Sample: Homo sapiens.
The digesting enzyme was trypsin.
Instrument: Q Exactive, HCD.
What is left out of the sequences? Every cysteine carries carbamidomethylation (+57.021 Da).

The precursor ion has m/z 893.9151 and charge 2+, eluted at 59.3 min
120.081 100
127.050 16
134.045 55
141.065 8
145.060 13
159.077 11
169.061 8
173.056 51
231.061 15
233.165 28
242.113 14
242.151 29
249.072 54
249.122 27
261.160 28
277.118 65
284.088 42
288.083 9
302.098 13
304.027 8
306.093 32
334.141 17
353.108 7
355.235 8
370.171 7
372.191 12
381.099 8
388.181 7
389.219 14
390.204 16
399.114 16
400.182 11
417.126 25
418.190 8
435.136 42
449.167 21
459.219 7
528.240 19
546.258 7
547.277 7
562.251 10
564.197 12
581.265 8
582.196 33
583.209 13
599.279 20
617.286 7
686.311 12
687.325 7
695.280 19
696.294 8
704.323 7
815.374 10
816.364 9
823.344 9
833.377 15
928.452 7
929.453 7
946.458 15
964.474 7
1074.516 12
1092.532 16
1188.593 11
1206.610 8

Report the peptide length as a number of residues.
17 residues.

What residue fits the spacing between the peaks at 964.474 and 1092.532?
That is a gap of 128.058, so it matches glutamine (Q) (residue mass 128.059).

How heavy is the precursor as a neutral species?
Multiplying (m/z − 1.00728) by 2 gives a neutral mass of 1785.816 Da.

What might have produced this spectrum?
GTTGTQASFLQLFEGDD, probability 0.99

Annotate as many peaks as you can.
| m/z | ion |
|---|---|
| 120.08 | Imm-F |
| 277.12 | int FE |
| 134.05 | y1 |
| 249.07 | y2 |
| 173.06 | int GD |
| 435.14 | y4 |
| 284.09 | int EGD-H2O |
| 582.20 | y5 |
| 306.09 | y3 |
| 242.15 | int LQ |
| 233.17 | int FL-CO |
| 261.16 | int FL |
| 249.12 | int FE-CO |
| 417.13 | y4-H2O |
| 449.17 | int FEGD |
| 599.28 | b7-H2O |
| 528.24 | b6-H2O |
| 695.28 | y6 |
| 334.14 | int FEG |
| 390.20 | int LFE |
| 1092.53 | b11 |
| 833.38 | b9-H2O |
| 946.46 | b10-H2O |
| 231.06 | y2-H2O |
| 242.11 | b3-H2O |
| 389.22 | int FLQ |
| 302.10 | int EGD |
| 145.06 | int GD-CO |
| 1074.52 | b11-H2O |
| 564.20 | y5-H2O |
| 686.31 | b8-H2O |
| 372.19 | int LFE-H2O |
| 1188.59 | b12-NH3 |
| 400.18 | b5-H2O |
| 159.08 | b2 |
| 823.34 | y7 |
| 288.08 | y3-H2O |
| 418.19 | b5 |
| 355.24 | int LQL |
| 141.07 | b2-H2O |
| 704.32 | b8 |
| 546.26 | b6 |
| 964.47 | b10 |
| 617.29 | b7 |
| 388.18 | int TGTQ |

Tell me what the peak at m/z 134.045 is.
m/z 134.045 corresponds to y1, i.e. the last residue (D), charge 1+.

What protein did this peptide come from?
Adenylosuccinate lyase (ADSL, P30566), residues 200 to 216.